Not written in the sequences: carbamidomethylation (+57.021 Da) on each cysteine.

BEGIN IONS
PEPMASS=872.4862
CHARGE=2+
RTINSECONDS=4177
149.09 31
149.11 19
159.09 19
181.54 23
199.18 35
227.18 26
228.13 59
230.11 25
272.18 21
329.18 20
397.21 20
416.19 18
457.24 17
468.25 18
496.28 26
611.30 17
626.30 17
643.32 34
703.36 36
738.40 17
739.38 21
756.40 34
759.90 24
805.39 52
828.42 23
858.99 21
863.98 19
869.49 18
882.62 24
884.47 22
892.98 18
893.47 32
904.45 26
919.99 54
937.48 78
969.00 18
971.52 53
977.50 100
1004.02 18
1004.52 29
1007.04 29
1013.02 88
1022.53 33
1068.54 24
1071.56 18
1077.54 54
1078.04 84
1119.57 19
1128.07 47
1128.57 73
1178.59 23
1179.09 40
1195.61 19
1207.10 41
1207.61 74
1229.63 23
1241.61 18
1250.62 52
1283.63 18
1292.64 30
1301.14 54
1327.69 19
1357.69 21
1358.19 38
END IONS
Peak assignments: imm W 159.09, b5 468.25, y5 739.38, precursor-NH3++ 863.98, y7 937.48
Proposed peptide: VGVDPLIIPTDYWKK (60%); MSKGRAEAAAGAAGILLR picked at isotope +1 (5%)
Different peptides fit this precursor.

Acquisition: Taxonomy: Homo sapiens. Sample details: strain: JVM2; material: nuclear protein extract; genotype: BioID2 only (control); treatment: doxycycline 0.1 ug/mL and biotin 50 uM; time: 24 h; extract: streptavidin pull-down of biotinylated proteins. The sample was digested using trypsin. Note that the data were acquired on Orbitrap Fusion Lumos with HCD fragmentation.